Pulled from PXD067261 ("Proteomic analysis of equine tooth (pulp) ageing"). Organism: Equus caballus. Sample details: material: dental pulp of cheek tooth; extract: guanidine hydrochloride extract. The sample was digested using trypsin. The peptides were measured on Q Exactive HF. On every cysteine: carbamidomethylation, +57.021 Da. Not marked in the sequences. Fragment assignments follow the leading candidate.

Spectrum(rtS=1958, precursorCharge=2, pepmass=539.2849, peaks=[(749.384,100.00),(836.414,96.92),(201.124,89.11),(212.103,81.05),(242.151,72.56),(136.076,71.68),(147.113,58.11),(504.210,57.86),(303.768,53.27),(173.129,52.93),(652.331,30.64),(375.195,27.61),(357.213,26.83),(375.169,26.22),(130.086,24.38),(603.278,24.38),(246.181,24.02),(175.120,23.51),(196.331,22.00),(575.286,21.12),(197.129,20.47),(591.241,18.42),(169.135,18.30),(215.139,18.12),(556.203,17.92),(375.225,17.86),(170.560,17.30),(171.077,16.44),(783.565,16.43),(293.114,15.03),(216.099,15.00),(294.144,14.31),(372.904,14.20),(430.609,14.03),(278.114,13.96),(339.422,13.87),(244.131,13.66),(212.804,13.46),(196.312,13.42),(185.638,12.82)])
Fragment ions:
130.09	y1-17
136.08	imm(Y)
147.11	y1
173.13	int. LS-28
201.12	int. LS
212.10	int. PN
242.15	b3
246.18	y2
278.11	int. NY
293.11	int. YE
357.21	y3-18
375.17	int. PNY
375.20	y6^2
375.23	y3
504.21	int. PNYE
603.28	int. PNYEV
652.33	y5
749.38	y6
836.41	y7
Candidates, best first:
* GALSPNYEVK (very high, 99%)
Monoisotopic mass: 1076.5502 Da; Matched intensity: 70%; Bond coverage: 6 of 9; Species: Equus caballus; Order not fixed by the main ion series: G1-L3, N6-Y7